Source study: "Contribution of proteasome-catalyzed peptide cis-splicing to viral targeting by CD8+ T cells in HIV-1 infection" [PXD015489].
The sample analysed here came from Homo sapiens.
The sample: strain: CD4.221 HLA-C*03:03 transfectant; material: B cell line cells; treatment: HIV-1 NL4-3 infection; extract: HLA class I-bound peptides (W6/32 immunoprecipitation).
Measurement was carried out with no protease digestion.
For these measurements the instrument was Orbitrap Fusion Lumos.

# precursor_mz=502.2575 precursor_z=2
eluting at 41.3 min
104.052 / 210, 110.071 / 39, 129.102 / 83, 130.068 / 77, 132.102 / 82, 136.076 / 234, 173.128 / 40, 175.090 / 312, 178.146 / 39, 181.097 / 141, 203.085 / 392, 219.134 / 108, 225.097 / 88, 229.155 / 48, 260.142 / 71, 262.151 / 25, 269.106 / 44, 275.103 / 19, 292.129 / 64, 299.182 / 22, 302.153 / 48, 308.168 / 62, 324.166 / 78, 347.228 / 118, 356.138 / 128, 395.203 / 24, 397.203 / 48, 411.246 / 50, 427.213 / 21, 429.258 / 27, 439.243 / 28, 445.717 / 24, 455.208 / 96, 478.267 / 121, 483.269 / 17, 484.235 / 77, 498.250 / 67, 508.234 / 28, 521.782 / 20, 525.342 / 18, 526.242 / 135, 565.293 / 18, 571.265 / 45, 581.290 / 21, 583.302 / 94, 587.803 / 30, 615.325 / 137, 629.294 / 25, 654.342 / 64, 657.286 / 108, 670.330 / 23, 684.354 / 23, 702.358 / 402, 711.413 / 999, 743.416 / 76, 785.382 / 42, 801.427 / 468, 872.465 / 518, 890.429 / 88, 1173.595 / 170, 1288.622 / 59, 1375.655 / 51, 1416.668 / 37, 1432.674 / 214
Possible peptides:
#1 MAVSHMKSL | very strong
Calculated mass: 1002.4991 Da
Protein match: Aryl hydrocarbon receptor nuclear translocator (ARNT, P27540)
Position in protein: 134-142
Fragment ions:
* 872.465 = y8
* 801.427 = y7
* 702.358 = y6
* 203.085 = b2
* 175.090 = a2
* 104.052 = immonium M
* 615.325 = y5
* 526.242 = b5
* 356.138 = int. SHM
* 478.267 = y4
* 347.228 = y3
* 219.134 = y2
* 657.286 = b6
* 455.208 = int. VSHM
* 225.097 = int. SH
* 132.102 = y1
* 324.166 = int. VSH
* 484.235 = int. SHMK
* 260.142 = int. MK
* 498.250 = a5
* 308.168 = y5^2
* 397.203 = int. HMK
* 302.153 = b3
* 269.106 = int. HM
* 785.382 = b7
* 110.071 = immonium H
* 508.234 = b5-18
* 395.203 = int. AVSH
* 684.354 = y6-18